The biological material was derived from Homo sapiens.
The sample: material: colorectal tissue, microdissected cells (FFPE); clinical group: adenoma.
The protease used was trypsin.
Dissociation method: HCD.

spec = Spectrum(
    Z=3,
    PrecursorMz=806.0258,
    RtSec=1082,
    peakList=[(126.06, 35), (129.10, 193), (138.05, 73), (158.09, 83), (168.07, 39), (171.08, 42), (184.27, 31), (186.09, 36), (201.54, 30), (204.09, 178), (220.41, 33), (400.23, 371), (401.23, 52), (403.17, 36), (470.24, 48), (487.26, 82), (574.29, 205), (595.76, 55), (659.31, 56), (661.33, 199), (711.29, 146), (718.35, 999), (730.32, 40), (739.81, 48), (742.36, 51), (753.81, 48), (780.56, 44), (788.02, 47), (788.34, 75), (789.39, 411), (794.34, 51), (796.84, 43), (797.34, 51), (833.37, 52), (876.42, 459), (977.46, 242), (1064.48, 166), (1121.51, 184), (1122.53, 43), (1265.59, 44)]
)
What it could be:
1) NAKSSGNSSSSGSGSGSTSAGSSSPGAR (prob. 99%)
Modified residues: none
Molecular formula: C89H150N34O45
Theoretical neutral mass: 2415.0494 Da
Cleavages seen: 14 of 27
Order taken from the database: N1-A2, K3-N7, S10-G12, G14-S15, G16-S17, P25-R28
Marked peaks:
ion	m/z
y4	400.23
y5	487.26
y6	574.29
y7	661.33
y8	718.35
y9	789.39
y10	876.42
y11	977.46
y13	1121.51
y15	1265.59
b2	186.09
b7	659.31
b9	833.37
b12	1064.48
y18-18^2	739.81
b5-18	470.24
b14-18^2	595.76
b17-18^2	711.29
a2	158.09